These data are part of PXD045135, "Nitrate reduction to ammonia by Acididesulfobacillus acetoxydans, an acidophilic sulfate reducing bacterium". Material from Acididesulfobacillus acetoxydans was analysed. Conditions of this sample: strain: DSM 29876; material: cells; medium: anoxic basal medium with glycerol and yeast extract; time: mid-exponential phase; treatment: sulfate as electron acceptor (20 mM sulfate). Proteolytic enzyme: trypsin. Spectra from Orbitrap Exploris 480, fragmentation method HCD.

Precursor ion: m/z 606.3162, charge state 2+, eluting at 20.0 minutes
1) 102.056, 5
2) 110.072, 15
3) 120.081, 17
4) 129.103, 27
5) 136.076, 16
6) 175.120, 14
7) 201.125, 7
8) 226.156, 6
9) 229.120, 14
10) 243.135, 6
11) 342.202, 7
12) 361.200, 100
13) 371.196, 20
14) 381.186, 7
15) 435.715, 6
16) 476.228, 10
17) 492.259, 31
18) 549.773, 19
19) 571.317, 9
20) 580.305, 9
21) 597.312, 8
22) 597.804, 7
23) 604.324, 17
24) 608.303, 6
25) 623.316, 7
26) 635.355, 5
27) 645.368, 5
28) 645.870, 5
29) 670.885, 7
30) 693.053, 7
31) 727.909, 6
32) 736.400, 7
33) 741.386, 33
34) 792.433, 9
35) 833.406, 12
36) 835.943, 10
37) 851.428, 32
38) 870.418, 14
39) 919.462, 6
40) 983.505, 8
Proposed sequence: LDLEHKDWR
Match probability: 0.99
Also possible: none close
Molecular formula: C54H82N16O16; Theoretical neutral mass: 1210.6095 Da; Error: +6.9 ppm; Bonds covered: 8 of 8; Protein: Glyceraldehyde-3-phosphate dehydrogenase (DEACI_2591, A0A8S0X5T8); Location: 189-197; Neutral mass: 1210.618 Da; Peptide ends: one end was not made by the enzyme
Annotation:
1) 102.056, 5 E immonium
2) 110.072, 15 H immonium
3) 120.081, 17 n/a
4) 129.103, 27 n/a
5) 136.076, 16 n/a
6) 175.120, 14 y1
7) 201.125, 7 a2
8) 226.156, 6 n/a
9) 229.120, 14 b2
10) 243.135, 6 internal LE
11) 342.202, 7 b3
12) 361.200, 100 y2
13) 371.196, 20 y5 2+
14) 381.186, 7 n/a
15) 435.715, 6 y6 2+
16) 476.228, 10 y3
17) 492.259, 31 y7 2+
18) 549.773, 19 y8 2+
19) 571.317, 9 n/a
20) 580.305, 9 n/a
21) 597.312, 8 precursor-H2O 2+
22) 597.804, 7 precursor-NH3 2+
23) 604.324, 17 y4
24) 608.303, 6 b5
25) 623.316, 7 n/a
26) 635.355, 5 n/a
27) 645.368, 5 n/a
28) 645.870, 5 n/a
29) 670.885, 7 n/a
30) 693.053, 7 n/a
31) 727.909, 6 n/a
32) 736.400, 7 b6
33) 741.386, 33 y5
34) 792.433, 9 n/a
35) 833.406, 12 b7-H2O
36) 835.943, 10 n/a
37) 851.428, 32 b7
38) 870.418, 14 y6
39) 919.462, 6 n/a
40) 983.505, 8 y7